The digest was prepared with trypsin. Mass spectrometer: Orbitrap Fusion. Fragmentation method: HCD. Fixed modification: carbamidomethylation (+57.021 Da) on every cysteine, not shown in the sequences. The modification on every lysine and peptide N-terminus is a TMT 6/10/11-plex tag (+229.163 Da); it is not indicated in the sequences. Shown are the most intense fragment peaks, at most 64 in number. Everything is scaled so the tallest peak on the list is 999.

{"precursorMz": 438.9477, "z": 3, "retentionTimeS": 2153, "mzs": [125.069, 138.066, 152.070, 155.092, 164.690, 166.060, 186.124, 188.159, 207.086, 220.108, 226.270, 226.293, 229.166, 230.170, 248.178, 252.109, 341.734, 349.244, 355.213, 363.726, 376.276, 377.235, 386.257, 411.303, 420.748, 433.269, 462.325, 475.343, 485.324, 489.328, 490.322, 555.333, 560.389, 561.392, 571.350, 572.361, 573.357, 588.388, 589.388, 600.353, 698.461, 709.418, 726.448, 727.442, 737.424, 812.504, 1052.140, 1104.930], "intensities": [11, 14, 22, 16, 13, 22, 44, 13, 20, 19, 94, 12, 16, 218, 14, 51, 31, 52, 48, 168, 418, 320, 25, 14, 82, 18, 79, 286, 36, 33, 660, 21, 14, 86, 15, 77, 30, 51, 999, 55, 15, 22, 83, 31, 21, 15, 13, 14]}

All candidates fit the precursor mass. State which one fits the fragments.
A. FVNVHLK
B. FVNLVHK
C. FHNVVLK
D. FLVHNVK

D: FLVHNVK. b and y ions matched in the spectrum: 2 for A, 2 for B, 2 for C and 8 for D.

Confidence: secure
Fragment annotation:
230.170  intact tag
252.109  int HN
349.244  a1
355.213  y4-NH3 2+
363.726  b4 2+
376.276  y1
377.235  b1
420.748  b5 2+
433.269  p-NH3 3+
462.325  a2
475.343  y2
490.322  b2
561.392  a3
572.361  y3-NH3
589.388  b3
709.418  y4-NH3
726.448  b4